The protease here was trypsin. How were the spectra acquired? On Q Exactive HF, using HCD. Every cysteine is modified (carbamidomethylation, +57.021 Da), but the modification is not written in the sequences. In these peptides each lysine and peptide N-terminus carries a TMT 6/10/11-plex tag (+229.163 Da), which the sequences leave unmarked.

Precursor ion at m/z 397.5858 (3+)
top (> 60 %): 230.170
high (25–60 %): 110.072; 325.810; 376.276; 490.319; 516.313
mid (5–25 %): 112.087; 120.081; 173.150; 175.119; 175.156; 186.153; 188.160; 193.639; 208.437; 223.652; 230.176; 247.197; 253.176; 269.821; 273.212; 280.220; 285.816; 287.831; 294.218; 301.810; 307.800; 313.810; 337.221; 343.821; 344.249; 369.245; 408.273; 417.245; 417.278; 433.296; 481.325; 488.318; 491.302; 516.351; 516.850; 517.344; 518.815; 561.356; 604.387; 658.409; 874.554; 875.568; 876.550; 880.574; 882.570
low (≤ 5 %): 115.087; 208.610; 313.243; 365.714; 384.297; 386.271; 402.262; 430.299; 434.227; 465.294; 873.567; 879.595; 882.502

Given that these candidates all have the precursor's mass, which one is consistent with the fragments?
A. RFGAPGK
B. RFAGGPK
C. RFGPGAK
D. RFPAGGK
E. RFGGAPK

RFPAGGK, labeled D.

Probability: 0.99
Annotated peaks: 112.087 is imm. R-NH3; 120.081 is imm. F; 193.639 is b1++; 230.170 is tag ion; 376.276 is y1; 386.271 is b1; 433.296 is y2; 490.319 is y3; 516.313 is b2-NH3; 561.356 is y4; 658.409 is y5